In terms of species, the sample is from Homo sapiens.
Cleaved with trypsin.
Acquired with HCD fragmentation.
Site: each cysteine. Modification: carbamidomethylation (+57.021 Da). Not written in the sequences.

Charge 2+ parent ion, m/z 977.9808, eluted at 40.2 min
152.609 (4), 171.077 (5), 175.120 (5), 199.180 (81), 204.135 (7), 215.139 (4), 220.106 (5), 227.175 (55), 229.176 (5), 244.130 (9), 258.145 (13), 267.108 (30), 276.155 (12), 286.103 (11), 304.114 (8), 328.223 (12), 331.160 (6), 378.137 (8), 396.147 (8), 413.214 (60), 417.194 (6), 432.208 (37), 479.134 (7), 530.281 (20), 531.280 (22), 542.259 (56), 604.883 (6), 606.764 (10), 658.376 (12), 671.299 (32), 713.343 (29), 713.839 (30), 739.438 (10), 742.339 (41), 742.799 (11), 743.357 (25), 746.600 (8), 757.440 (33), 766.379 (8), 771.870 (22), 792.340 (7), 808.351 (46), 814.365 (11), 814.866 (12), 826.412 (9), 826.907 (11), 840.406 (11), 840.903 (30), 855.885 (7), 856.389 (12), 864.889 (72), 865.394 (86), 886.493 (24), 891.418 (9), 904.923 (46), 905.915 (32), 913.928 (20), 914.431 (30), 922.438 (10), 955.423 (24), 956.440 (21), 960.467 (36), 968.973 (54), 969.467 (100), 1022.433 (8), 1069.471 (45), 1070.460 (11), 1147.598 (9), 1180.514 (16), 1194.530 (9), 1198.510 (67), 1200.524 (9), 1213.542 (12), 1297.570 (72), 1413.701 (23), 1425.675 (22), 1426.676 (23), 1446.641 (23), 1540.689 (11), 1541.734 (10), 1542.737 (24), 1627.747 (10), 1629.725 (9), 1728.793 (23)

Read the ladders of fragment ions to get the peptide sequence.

For the precursor at m/z 977.9808 in charge state 2+, the neutral mass is 1953.947 Da.

The y series is read from the C-terminus and starts from water plus a proton (19.018):
y2 276.155: +257.137 = a gap that fits E + K, or R + T (order open)
y3 413.214: +137.059 = H
y4 542.259: +129.045 = E
y5 671.299: +129.040 = E
y6 808.351: +137.052 = H
y7 955.423: +147.072 = F
y8 1069.471: +114.048 = N
y9 1198.510: +129.039 = E
y10 1297.570: +99.060 = V
y11 1425.675: +128.105 = K
y12 1540.689: +115.014 = D
From the final y ion to the whole peptide (MH+): 414.27 = unidentified residues

Reading the b ions from the N-terminus, with a proton (1.007) as the start:
b2 227.175: +226.168 = a gap consistent with L/I + L/I
b3 328.223: +101.048 = T
b5 530.281: +202.058 = a gap that fits A + M, or D + S (order open)
b6 658.376: +128.095 = K
b7 757.440: +99.064 = V
b8 886.493: +129.053 = E
b10 1147.598: +261.105 = a gap that fits F + N (order open)
b12 1413.701: +266.103 = a gap that fits E + H (order open)
b13 1542.737: +129.036 = E
Delta mass, final b ion to full peptide (MH+ minus water): 394.21 = unidentified residues

The complement of y 1540.689 lies 87.05 from b 328.223: S

That gives [226.168]TSDKVENFHEEH[257.137]; these steps do not settle the rest.

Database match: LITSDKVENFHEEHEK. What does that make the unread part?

226.168 Da is LI, whose residues add up to 226.168.
257.137 Da is EK, whose residues add up to 257.138.
The whole peptide comes to 1953.943 Da, against 1953.947 measured.

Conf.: almost certain
Ion assignments:
m/z 276.16: y2
m/z 413.21: y3
m/z 542.26: y4
m/z 671.30: y5
m/z 808.35: y6
m/z 955.42: y7
m/z 1069.47: y8
m/z 1198.51: y9
m/z 1297.57: y10
m/z 1425.68: y11
m/z 713.34: y11²⁺
m/z 1540.69: y12
m/z 1627.75: y13
m/z 814.37: y13²⁺
m/z 1728.79: y14
m/z 864.89: y14²⁺
m/z 227.18: b2
m/z 328.22: b3
m/z 530.28: b5
m/z 658.38: b6
m/z 757.44: b7
m/z 886.49: b8
m/z 1147.60: b10
m/z 1413.70: b12
m/z 1542.74: b13
m/z 771.87: b13²⁺
m/z 840.41: b14²⁺
m/z 904.92: b15²⁺
m/z 258.15: y2-H2O
m/z 1180.51: y9-H2O
m/z 855.89: y14-H2O²⁺
m/z 856.39: y14-NH3²⁺
m/z 739.44: b7-H2O
m/z 199.18: a2
m/z 968.97: prec-H2O²⁺
m/z 969.47: prec-NH3²⁺
m/z 215.14: IT internal
m/z 244.13: DK internal
m/z 267.11: HE internal
m/z 286.10: TSD-H2O internal
m/z 304.11: TSD internal
m/z 331.16: SDK internal
m/z 417.19: ITSD internal
m/z 432.21: TSDK internal
m/z 713.84: y11²⁺ M+1
m/z 814.87: y13²⁺ M+1
m/z 865.39: y14²⁺ M+1
m/z 1426.68: y11 M+1